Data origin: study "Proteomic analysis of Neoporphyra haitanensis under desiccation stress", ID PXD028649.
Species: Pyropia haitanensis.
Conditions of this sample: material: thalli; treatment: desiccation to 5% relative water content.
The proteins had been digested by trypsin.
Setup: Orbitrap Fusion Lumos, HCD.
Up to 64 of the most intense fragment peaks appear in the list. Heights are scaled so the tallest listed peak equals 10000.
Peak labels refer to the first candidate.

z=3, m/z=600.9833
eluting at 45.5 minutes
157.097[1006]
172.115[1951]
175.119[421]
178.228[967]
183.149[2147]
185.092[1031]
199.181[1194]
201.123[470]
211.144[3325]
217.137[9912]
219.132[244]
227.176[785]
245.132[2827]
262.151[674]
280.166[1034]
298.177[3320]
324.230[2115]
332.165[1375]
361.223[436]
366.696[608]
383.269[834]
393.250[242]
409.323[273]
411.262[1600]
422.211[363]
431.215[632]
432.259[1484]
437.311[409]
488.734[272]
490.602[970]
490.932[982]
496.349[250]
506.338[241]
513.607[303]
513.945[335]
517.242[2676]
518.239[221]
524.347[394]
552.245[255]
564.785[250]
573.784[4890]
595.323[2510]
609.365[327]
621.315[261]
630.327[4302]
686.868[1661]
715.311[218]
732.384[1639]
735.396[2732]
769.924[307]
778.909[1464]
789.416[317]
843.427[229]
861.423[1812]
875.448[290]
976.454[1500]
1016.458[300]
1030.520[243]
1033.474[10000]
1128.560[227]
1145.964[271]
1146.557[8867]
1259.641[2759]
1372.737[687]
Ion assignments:
1033.474,y9
217.137,a2
1146.557,y10
573.784,y10(2+)
630.327,y11(2+)
211.144,internal PL
298.177,internal LSP
245.132,b2
1259.641,y11
735.396,y13(2+)
517.242,y9(2+)
595.323,y5
183.149,internal PL-28
324.230,internal PLI
861.423,y7
686.868,y12(2+)
732.384,y6
411.262,internal LSPL
976.454,y8
432.259,y4
778.909,y14(2+)
332.165,b3
199.181,internal LI-28
280.166,internal LSP-18
185.092,internal SP
157.097,internal SP-28
490.932,y13(3+) M+1
490.602,y13(3+)
227.176,internal LI
1372.737,y12
262.151,y2
431.215,y7(2+)
366.696,y6(2+)
201.123,internal LS
361.223,y3
175.119,y1
437.311,internal PLIL
422.211,y7-18(2+)
609.365,internal PLILGD
1016.458,y9-17
488.734,y8(2+)
621.315,y11-18(2+)
564.785,y10-18(2+)
843.427,y7-18
1128.560,y10-18
Best candidate: MLSPLILGDEHYAVSR
Est. probability: 99%
Chemical formula: C80H129N21O24S | Explained intensity: 92% | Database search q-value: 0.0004 | Neutral mass: 1799.928 Da